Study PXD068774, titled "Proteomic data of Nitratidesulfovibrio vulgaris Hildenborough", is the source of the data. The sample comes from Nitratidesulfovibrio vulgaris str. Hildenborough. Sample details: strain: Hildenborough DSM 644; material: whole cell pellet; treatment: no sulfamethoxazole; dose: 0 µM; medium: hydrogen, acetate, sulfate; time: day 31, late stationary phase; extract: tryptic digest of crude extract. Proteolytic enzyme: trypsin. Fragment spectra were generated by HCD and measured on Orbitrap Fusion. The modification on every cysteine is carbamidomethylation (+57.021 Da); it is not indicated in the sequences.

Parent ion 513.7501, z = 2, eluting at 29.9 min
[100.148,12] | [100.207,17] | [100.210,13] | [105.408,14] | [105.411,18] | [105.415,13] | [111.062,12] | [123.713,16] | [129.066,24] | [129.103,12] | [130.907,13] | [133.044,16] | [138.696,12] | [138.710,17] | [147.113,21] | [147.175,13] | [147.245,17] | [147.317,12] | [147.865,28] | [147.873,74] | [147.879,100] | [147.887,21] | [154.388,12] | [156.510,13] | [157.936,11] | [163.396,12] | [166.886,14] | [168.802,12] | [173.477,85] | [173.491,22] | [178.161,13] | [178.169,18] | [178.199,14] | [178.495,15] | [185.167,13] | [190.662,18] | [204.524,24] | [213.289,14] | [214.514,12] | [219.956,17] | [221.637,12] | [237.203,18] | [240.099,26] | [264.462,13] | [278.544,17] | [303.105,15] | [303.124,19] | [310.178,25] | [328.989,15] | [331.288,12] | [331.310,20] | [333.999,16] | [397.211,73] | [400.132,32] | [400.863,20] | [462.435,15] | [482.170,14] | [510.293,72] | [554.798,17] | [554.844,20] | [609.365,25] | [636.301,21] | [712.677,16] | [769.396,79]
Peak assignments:
147.11  y(1) +K
310.18  y(2) +Y
397.21  y(3) +S
510.29  y(4) +L
609.37  y(5) +V
769.40  y(6) +C
129.10  y(1)-H2O
240.10  b(2)-H2O
400.13  b(3)-H2O
133.04  imm C(cam)
Shortlist:
- EQCVLSYK | very strong
Calculated mass: 1025.4852 Da; Share of listed intensity explained: 26%; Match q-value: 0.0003; From protein: Heterodisulfide reductase, iron-sulfur-binding subunit, putative (DVU_0849, Q72DT0); Protein positions: 93-100; Species: Nitratidesulfovibrio vulgaris; Measured neutral mass: 1025.486 Da; Residues the ladder does not order: E1-Q2